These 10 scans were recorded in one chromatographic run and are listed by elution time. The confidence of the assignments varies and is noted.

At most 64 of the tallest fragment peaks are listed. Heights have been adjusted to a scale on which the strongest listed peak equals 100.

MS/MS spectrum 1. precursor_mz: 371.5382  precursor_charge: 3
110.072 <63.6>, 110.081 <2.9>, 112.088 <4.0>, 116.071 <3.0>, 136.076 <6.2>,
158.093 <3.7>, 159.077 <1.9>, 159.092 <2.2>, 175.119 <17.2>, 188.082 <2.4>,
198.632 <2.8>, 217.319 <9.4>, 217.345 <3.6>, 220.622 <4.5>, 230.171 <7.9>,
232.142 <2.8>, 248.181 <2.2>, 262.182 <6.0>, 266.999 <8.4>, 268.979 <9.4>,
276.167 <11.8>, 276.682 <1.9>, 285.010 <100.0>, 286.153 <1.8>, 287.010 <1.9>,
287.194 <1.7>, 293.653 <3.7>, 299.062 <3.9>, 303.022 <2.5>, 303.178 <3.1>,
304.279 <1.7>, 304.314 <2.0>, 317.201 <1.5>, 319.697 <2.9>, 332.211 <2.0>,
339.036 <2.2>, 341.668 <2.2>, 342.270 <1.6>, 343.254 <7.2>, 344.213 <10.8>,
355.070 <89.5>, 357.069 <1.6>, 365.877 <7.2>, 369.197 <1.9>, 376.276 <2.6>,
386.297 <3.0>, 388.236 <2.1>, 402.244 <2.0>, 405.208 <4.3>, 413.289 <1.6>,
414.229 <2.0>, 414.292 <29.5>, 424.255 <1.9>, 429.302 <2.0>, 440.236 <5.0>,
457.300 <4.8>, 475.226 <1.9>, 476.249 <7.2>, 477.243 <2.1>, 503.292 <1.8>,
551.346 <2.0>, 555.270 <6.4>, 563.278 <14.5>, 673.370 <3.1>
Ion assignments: H immonium 110.072; R-NH3 immonium 112.088; y1-NH3+ 158.093; y1+ 175.119; y3++ 220.622; whole tag 230.171; y2-NH3+ 286.153; y2+ 303.178; b1+ 344.213; a2+ 429.302; y3+ 440.236; b2+ 457.300; y4+ 555.270; b4+ 673.370
Call: [TMT6plex]-NLTDHQR - 85%
Stretches of unproven order: none

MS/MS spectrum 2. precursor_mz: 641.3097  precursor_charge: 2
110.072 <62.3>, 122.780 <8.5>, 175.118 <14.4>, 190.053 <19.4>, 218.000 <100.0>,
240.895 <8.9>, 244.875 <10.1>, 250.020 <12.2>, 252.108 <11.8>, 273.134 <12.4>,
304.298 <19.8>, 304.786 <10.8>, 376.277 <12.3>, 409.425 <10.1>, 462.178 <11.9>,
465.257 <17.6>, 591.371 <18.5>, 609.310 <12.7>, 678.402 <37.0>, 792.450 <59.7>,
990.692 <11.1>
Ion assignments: H immonium 110.072; b1+ 190.053; int. HN 252.108; y1+ 376.277; a3+ 462.178; y6++ 465.257; y3+ 591.371; p-CH4SO++ 609.310; y4+ 678.402; y5+ 792.450
Call: [Acetyl]-M[Oxidation]YHNSSQK[TMT6plex] - 95%
Stretches of unproven order: S6-Q7

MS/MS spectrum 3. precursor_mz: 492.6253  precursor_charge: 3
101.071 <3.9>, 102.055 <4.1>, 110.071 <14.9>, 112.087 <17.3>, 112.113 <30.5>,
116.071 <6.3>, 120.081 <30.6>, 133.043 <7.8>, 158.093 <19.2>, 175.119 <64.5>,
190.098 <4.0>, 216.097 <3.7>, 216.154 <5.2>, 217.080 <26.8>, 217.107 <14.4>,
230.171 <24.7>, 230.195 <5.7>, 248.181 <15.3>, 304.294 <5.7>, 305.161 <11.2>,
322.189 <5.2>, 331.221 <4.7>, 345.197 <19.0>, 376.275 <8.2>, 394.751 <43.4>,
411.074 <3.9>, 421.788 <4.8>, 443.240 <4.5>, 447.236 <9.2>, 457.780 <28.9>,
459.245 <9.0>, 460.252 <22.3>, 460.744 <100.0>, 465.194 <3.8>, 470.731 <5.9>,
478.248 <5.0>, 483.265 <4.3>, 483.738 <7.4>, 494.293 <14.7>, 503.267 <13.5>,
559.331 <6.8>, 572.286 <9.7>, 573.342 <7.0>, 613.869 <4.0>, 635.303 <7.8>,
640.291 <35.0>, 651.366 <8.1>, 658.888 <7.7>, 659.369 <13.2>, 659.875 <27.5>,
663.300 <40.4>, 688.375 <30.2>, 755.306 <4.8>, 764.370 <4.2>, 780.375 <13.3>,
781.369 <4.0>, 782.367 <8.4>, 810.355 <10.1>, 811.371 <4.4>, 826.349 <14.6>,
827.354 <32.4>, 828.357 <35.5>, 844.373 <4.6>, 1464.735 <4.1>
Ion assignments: Q immonium 101.071; E immonium 102.055; R-NH3 immonium 112.087; y1-NH3+ 158.093; y1+ 175.119; whole tag 230.171; a1+ 331.221; y4++ 394.751; b2+ 460.252; y7++ 559.331; b3+ 573.342; b7++ 651.366; b4+ 688.375
Call: [TMT6plex]-ETLDQQK[TMT6plex]R - 45%

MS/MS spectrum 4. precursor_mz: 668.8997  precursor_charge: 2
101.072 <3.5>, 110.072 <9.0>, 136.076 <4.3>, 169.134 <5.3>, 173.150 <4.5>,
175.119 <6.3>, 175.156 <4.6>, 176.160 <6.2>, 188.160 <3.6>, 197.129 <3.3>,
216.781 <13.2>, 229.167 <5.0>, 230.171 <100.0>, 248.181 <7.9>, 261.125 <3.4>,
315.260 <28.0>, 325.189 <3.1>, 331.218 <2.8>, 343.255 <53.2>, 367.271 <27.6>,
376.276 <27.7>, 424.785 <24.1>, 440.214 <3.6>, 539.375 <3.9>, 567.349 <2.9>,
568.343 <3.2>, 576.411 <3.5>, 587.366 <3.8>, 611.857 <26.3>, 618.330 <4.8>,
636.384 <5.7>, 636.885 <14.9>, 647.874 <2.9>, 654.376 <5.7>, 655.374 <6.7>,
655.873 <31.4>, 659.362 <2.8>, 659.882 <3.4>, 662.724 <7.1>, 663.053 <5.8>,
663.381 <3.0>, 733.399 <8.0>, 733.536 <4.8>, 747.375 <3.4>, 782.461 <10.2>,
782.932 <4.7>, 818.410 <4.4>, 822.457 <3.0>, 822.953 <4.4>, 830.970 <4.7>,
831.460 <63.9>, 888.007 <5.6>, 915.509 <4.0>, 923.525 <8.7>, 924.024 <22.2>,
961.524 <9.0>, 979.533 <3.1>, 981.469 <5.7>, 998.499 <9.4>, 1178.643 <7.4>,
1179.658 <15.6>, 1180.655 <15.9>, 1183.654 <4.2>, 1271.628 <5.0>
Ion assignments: no assignments
Call: no peptide assigned

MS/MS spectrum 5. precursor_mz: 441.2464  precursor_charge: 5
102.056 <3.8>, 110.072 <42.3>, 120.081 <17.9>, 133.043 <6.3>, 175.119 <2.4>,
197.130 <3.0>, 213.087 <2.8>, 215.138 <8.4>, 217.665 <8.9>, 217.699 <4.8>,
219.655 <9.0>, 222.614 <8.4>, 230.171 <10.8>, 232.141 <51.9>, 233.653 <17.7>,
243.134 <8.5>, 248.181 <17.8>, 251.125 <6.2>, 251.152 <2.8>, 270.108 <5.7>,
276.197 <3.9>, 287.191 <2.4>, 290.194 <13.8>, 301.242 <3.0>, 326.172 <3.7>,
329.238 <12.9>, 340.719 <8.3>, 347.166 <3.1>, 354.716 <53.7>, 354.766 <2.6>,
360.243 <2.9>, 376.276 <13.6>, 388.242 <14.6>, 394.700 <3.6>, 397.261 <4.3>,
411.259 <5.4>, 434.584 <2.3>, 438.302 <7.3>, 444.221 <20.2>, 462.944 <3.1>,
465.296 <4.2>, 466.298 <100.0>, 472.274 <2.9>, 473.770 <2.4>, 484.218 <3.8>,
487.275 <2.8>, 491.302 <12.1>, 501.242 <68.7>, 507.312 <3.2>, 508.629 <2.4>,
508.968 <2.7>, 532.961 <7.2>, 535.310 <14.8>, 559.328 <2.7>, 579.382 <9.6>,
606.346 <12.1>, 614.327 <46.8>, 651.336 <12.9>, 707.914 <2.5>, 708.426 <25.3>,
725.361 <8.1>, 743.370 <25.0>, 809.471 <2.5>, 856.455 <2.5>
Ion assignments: no assignments
Call: no peptide assigned
Several fragments fit a peptide of similar m/z: [TMT6plex]-VHIEIGPDGR, charge 3, m/z 441.25; its peaks: y1+ 175.119; y2+ 232.141; y3+ 347.166; y4+ 444.221; b2+ 466.298; y5+ 501.242; b3+ 579.382; y6+ 614.327; b4+ 708.426; y7+ 743.370; y8+ 856.455

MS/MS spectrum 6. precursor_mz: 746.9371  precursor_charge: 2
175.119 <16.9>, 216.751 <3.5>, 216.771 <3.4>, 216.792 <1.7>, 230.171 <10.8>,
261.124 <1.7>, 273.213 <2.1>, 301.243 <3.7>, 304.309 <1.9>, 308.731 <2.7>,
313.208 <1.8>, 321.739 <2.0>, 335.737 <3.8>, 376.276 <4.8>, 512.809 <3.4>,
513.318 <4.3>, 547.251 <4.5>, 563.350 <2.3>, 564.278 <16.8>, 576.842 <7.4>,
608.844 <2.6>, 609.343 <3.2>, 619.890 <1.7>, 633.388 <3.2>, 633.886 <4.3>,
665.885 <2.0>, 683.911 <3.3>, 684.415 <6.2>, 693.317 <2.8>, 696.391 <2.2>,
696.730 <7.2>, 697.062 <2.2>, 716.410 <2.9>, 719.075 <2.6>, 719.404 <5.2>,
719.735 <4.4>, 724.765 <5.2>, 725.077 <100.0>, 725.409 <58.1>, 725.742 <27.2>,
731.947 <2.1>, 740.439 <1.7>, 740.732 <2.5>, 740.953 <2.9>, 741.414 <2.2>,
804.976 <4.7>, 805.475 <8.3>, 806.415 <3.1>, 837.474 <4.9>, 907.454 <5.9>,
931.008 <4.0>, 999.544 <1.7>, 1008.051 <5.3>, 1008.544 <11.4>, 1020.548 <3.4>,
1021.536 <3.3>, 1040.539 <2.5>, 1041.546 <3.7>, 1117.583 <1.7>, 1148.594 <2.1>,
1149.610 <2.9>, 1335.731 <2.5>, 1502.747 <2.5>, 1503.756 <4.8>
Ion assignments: no assignments
Call: unknown

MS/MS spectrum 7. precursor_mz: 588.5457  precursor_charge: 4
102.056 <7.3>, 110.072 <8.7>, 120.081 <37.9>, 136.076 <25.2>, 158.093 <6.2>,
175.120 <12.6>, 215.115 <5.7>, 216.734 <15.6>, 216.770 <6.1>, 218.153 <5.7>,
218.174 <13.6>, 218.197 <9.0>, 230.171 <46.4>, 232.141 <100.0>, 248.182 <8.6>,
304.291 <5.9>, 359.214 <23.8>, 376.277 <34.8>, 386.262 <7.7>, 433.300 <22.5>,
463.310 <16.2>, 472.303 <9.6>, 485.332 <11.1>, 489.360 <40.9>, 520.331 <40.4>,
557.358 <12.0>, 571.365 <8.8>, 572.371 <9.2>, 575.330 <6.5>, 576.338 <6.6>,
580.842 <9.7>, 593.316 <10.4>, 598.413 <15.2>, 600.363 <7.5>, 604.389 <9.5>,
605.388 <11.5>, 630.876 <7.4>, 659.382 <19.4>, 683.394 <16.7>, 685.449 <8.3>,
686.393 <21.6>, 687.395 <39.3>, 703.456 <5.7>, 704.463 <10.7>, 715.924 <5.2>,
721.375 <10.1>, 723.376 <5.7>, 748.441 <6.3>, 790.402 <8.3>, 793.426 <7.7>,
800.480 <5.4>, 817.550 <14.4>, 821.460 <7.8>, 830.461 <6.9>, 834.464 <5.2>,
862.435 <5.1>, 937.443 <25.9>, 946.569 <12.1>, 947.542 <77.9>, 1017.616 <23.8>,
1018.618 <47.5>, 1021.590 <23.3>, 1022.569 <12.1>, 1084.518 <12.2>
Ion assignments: no assignments
Call: none found

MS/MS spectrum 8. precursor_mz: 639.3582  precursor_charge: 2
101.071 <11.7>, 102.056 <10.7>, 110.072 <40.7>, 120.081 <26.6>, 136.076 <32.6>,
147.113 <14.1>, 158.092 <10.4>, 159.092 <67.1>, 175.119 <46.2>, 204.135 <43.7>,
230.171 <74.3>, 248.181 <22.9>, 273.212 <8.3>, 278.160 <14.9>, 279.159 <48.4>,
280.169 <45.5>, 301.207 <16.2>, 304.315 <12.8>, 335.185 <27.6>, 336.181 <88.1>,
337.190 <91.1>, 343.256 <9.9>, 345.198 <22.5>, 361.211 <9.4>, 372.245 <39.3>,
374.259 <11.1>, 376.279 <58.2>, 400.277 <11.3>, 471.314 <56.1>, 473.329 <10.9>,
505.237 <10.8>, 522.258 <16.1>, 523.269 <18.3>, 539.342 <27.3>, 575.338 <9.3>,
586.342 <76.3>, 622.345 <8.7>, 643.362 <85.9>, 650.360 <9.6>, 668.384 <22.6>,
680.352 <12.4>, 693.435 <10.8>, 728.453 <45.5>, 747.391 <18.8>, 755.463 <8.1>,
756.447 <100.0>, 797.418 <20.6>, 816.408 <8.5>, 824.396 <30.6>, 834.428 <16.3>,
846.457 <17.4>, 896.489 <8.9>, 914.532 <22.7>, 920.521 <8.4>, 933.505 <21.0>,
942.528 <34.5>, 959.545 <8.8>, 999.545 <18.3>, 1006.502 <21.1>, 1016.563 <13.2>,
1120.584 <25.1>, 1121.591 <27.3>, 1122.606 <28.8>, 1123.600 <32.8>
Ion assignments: y1-NH3+ 158.092; y1+ 175.119; whole tag 230.171; b1+ 345.198; b5+ 747.391; b6-H2O+ 816.408; b6+ 834.428; b7+ 933.505
Call: [TMT6plex]-DMTLGSVLGR - 75%

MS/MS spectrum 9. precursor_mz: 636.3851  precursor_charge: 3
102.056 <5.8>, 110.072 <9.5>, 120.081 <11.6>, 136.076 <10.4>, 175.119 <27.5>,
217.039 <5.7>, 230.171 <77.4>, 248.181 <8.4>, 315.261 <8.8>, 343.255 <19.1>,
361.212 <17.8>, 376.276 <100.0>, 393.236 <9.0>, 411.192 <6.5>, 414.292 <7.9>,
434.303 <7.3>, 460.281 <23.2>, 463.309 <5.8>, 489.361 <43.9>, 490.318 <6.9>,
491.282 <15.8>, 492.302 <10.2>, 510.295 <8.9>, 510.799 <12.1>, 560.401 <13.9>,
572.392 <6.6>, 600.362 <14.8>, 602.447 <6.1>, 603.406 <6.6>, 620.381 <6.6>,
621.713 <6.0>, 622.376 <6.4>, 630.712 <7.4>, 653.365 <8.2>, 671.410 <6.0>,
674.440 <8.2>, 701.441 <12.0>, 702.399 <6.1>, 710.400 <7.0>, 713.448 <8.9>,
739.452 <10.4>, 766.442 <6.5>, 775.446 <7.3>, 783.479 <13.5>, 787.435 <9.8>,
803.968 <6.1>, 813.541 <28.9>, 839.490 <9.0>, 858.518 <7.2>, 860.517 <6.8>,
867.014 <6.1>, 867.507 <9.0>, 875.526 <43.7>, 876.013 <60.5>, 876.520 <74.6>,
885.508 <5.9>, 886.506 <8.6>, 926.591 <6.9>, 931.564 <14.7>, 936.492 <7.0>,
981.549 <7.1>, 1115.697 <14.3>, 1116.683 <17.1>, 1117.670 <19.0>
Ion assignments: no assignments
Call: no peptide assigned

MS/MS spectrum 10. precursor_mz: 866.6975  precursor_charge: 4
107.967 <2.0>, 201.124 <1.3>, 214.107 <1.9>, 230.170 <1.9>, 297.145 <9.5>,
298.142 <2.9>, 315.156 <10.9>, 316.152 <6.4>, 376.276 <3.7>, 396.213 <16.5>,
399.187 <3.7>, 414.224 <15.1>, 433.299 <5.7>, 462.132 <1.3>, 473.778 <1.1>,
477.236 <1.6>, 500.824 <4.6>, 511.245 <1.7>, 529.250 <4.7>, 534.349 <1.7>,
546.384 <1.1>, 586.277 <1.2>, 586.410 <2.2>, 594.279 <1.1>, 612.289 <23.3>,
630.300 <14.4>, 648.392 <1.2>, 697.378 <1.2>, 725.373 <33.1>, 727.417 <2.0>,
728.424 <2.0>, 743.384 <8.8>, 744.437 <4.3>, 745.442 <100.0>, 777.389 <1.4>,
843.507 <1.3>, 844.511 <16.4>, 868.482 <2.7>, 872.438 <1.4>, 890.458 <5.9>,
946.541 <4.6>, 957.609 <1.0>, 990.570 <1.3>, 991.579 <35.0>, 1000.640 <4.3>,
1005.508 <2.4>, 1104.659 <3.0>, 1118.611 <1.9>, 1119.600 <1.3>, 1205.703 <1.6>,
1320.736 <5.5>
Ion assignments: whole tag 230.170; int. IDS-H2O 298.142; int. IDS 316.152; y1+ 376.276; y2+ 433.299; int. C[Carbamidomethyl]EGD 462.132; y7++ 473.778; y3+ 546.384; y5-H2O+ 744.437; y5-NH3+ 745.442; b5+ 777.389; y7+ 946.541; b7+ 1005.508; b8+ 1118.611
Call: [TMT6plex]-ESLSMLDLC[Carbamidomethyl]EGDLAPGLIDSTAPSSELGK[TMT6plex] - 90%
Stretches of unproven order: E1-M5, L6-D7, C9-A22, P23-E26

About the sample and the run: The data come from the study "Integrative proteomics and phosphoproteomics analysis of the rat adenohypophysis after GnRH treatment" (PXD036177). Organism of origin: Rattus norvegicus. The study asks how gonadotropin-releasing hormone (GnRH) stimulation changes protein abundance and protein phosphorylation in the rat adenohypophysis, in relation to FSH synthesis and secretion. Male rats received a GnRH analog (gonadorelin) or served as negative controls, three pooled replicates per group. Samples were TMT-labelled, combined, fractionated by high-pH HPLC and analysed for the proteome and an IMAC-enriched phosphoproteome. Sample conditions: material: adenohypophysis; multiplexed conditions: negative control and GnRH (gonadorelin) treated. Protease: trypsin. Measured on Q Exactive HF (HCD).